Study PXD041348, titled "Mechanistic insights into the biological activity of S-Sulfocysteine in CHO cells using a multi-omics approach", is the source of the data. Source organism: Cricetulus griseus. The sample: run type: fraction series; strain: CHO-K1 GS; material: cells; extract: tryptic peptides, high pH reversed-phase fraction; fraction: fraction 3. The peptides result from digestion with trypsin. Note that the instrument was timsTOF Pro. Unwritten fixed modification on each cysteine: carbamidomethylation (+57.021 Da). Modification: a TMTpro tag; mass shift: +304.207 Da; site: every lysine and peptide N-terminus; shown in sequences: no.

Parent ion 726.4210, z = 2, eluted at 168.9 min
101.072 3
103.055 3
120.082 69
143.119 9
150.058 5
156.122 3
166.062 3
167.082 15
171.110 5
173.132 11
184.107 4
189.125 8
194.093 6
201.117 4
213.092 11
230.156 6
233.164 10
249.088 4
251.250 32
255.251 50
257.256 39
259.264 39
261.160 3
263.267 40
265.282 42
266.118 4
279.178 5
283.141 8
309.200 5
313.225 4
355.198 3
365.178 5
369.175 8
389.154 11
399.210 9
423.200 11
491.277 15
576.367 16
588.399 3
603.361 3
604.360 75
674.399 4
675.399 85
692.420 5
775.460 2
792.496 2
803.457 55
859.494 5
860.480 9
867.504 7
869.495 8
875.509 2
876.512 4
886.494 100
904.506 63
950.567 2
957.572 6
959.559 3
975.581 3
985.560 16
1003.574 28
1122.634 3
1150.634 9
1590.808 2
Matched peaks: y2 +GL at 189.125, b2 +EG at 491.277, b3 +I at 604.360, b4 +A at 675.399, b5 +Q at 803.457, b6 +T at 904.506, b7 +V at 1003.574, b8 +F at 1150.634, b6-H2O at 886.494, b7-H2O at 985.560, a3 at 576.367, a5 at 775.460, a6 at 876.512, a7 at 975.581, int FL-CO at 233.164, int FL at 261.160, imm(Q) at 101.072, imm(F) at 120.082
Interpretation: EGIAQTVFLGL, probability 0.99
Chemical formula: C61[13C]7H111N13[15N]2O19
Share of listed intensity explained: 55%
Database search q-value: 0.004
From protein: Glutathione synthetase (Gss, G3HAP7)
Neutral mass: 1450.827 Da
Specificity: one end was not made by the enzyme
Stretches of unproven order: E1-G2, G10-L11